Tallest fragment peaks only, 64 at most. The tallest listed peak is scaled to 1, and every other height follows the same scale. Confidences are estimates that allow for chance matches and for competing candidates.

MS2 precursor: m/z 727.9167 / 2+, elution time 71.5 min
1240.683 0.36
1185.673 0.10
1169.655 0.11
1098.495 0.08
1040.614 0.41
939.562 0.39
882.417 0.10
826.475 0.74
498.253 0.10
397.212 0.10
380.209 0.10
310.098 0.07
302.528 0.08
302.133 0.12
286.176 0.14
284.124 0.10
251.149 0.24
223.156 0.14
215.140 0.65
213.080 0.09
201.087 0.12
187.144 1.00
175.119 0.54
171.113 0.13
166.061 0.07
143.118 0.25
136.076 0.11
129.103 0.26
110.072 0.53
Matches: {"TLAETIVPIQVDR": "99%"}
Mods: none
Formula: C64H111N17O21
Error: +3.3 ppm
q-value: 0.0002
Precursor neutral mass: 1453.819 Da
Stretches of unproven order: T1-L2, V7-D12
Assigned peaks: a2 = 187.144, y7 = 826.475, b2 = 215.140, y1 = 175.119, y9 = 1040.614, y8 = 939.562, y11 = 1240.683, b3 = 286.176, internal AE = 201.087, internal AET = 302.133, y10 = 1169.655, b4-H2O = 397.212, b5-H2O = 498.253, internal AET-H2O = 284.124

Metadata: Taxonomy: Microbacterium sp. Experimental condition: strain: HG3. Cleavage enzyme: trypsin. Data were collected on Q Exactive HF.